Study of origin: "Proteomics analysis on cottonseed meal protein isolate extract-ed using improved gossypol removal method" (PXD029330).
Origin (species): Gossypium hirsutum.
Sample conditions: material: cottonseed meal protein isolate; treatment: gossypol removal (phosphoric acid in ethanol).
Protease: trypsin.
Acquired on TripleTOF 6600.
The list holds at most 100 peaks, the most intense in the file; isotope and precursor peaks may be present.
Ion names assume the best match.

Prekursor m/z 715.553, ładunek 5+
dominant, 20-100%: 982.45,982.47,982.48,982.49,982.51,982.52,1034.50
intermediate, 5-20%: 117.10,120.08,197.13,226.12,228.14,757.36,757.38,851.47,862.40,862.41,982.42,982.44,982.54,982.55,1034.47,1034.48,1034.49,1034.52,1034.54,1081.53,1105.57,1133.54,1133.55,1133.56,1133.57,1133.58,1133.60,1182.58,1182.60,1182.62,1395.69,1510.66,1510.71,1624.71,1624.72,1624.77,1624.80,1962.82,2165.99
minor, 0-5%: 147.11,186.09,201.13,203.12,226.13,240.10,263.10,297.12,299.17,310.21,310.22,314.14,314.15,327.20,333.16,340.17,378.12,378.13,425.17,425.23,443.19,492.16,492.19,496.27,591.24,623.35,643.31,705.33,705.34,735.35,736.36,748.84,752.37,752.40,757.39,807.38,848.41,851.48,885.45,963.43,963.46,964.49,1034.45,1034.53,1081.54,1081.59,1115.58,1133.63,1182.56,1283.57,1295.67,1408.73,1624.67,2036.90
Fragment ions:
y1	147.11
y4	496.27
y6	757.38
y7	885.45
y8	982.48
y9	1081.54
y10	1182.60
y11	1295.67
b2	228.14
b3	327.20
b9	963.46
b10	1034.50
b11	1133.57
b13	1395.69
b14	1510.71
b15	1624.72
b16++	862.40
b20	2165.99
y19-NH3++	1081.53
b18-NH3++	982.44
a11	1105.57
internal GQL	299.17
internal QGQ	314.15
internal NFA	333.16
internal PQN	340.17
internal FDD	378.13
internal EQGQ	443.19
internal PQNFAF	705.34
imm(F)	120.08
Candidates: {"VQVVNHNGDAVFDDNVEQGQLLTVPQNFAFMK": "high, 99%"}
Molecular formula: C158H241N43O50S
Monoisotopic mass: 3572.7358 Da
Explained intensity: 34%
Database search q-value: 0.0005
Observed mass: 3572.729 Da
Residues the ladder does not order: V1-Q2, V4-D9, F12-D13, E17-Q20, N27-F28, A29-M31